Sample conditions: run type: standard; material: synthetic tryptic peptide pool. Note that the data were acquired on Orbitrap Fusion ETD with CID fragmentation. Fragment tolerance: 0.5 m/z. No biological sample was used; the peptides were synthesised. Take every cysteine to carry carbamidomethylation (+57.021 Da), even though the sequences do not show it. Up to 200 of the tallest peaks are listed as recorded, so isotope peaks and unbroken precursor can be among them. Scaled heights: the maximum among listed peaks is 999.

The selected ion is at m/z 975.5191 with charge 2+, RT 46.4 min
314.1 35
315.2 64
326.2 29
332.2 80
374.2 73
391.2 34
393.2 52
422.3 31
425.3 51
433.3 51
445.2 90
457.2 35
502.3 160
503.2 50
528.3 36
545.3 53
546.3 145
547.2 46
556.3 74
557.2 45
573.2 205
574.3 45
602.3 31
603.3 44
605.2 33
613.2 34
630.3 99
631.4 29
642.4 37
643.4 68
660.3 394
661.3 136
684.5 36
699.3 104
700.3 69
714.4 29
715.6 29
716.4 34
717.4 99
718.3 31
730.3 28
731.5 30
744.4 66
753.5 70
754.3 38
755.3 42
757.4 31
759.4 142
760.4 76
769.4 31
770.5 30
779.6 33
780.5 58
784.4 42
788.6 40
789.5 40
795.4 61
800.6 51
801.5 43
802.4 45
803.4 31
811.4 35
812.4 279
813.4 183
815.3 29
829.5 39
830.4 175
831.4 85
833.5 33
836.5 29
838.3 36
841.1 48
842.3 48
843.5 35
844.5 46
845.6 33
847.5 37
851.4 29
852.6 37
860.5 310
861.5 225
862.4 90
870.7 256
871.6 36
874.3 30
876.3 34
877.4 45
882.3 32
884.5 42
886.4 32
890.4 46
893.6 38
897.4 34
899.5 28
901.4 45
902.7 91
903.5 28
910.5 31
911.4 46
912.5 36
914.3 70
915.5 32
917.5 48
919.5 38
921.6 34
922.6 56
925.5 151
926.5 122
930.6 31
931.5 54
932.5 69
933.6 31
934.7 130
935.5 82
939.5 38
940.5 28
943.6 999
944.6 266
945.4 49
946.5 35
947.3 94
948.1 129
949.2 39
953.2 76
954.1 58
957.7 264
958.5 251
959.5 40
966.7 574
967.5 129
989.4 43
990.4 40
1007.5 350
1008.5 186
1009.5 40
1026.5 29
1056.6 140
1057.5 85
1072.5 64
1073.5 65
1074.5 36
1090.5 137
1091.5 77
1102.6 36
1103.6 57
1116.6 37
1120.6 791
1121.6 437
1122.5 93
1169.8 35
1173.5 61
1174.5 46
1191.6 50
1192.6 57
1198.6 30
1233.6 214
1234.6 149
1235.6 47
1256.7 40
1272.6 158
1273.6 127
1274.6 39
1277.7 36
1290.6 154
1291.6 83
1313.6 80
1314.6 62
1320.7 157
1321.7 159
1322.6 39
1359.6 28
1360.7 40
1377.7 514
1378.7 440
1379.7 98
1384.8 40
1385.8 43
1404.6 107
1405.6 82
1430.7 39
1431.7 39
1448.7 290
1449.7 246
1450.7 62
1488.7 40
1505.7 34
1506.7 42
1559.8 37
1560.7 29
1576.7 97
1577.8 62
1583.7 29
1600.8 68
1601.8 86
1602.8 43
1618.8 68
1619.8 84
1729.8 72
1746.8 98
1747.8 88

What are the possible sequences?
1. PLYQAGSILM(ox)TVNTLQGK (confidence 99%)

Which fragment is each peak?
y3-H2O (314.1) | y3 (332.2) | b3 (374.2) | y4 (445.2) | b4 (502.3) | b4 M+1 (503.2) | y5-H2O (528.3) | a5 (545.3) | y5 (546.3) | y5 M+1 (547.2) | b5-NH3 (556.3) | b5 (573.2) | b5 M+1 (574.3) | a6 (602.3) | b6-NH3 (613.2) | b6 (630.3) | b6 M+1 (631.4) | y6-H2O (642.4) | y6 (660.3) | y6 M+1 (661.3) | b7-H2O (699.3) | b7 (717.4) | b7 M+1 (718.3) | y7 (759.4) | y7 M+1 (760.4) | a8 (802.4) | b8-H2O (812.4) | b8 (830.4) | b8 M+1 (831.4) | y8 (860.5) | y16^2 (870.7) | b9-H2O (925.5) | b9 (943.6) | b9 M+1 (944.6) | prec-H2O^2 (966.7) | y9 (1007.5) | y9 M+1 (1008.5) | b10-H2O (1072.5) | b10-NH3 (1073.5) | b10-NH3 M+1 (1074.5) | b10 (1090.5) | b10 M+1 (1091.5) | y10 (1120.6) | y10 M+1 (1121.6) | b11 (1191.6) | y11 (1233.6) | y11 M+1 (1234.6) | b12-H2O (1272.6) | b12 (1290.6) | b12 M+1 (1291.6) | y12 (1320.7) | y12 M+1 (1321.7) | y13-NH3 (1360.7) | y13 (1377.7) | y13 M+1 (1378.7) | b13 (1404.6) | b13 M+1 (1405.6) | y14-H2O (1430.7) | y14-NH3 (1431.7) | y14 (1448.7) | y14 M+1 (1449.7) | b14-NH3 (1488.7) | b14 (1505.7) | y15 (1576.7) | y15 M+1 (1577.8) | b15-H2O (1600.8) | b15-NH3 (1601.8) | b15-NH3 M+1 (1602.8) | b15 (1618.8) | b15 M+1 (1619.8) | b16-NH3 (1729.8) | b16 (1746.8) | b16 M+1 (1747.8)